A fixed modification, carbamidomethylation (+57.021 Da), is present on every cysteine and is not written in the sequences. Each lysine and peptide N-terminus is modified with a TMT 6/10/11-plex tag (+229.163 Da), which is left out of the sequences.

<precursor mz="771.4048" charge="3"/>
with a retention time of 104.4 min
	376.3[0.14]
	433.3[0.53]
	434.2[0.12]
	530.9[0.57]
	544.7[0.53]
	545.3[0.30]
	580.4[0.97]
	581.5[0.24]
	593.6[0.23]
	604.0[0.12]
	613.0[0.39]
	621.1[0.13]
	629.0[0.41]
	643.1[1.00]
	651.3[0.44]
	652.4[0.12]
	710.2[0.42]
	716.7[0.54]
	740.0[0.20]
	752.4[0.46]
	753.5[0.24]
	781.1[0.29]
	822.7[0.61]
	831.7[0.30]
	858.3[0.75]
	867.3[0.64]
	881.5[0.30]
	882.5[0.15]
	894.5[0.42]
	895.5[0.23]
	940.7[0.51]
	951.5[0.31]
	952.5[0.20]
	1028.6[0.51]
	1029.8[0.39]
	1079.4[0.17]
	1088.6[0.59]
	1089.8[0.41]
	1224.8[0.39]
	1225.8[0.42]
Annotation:
  376.3 y1 +K
  433.3 y2 +G
  580.4 y3 +F
  651.3 y4 +A
  752.4 y5 +T
  881.5 y6 +E
  1028.6 y7 +F
  1224.8 y9 +PV
  613.0 y9^2
  710.2 y11^2 +GH
  894.5 b6
  951.5 b7 +G
  1088.6 b8 +H
  544.7 b8^2
  593.6 b9^2 +P
  643.1 b10^2 +V
  716.7 b11^2 +F
  781.1 b12^2 +E
  831.7 b13^2 +T
  867.3 b14^2 +A
  940.7 b15^2 +F
  604.0 y9-H2O^2
  434.2 y2+i
  581.5 y3+i
  652.4 y4+i
  753.5 y5+i
  882.5 y6+i
  895.5 b6+i
  952.5 b7+i
  1029.8 y7+i
Assignment: YVEGTDGHPVFETAFGK
Estimated confidence: high
Mods: only the fixed ones; Formula: C101[13C]8H160N22[15N]2O31; Bond coverage: 11 of 16; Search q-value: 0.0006; Organism: Paratrimastix pyriformis; Neutral mass: 2311.193 Da; Specificity: one end was not made by the enzyme; Residues whose order the peaks leave open: Y1-D6

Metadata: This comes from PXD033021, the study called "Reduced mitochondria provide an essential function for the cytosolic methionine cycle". Derived from Paratrimastix pyriformis. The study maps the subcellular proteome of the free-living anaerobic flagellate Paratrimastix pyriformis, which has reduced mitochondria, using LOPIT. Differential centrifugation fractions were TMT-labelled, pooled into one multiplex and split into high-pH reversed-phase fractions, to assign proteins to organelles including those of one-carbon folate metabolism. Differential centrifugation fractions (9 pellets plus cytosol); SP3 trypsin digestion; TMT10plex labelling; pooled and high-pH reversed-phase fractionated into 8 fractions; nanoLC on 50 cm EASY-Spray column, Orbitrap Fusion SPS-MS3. Recorded for this sample: material: cells; tmt channels: differential centrifugation subcellular fractions (LOPIT). The proteins were cleaved with trypsin. The spectra come from Orbitrap Fusion, and fragmentation was by CID. MS2 resolution: low (0.5 m/z tolerance).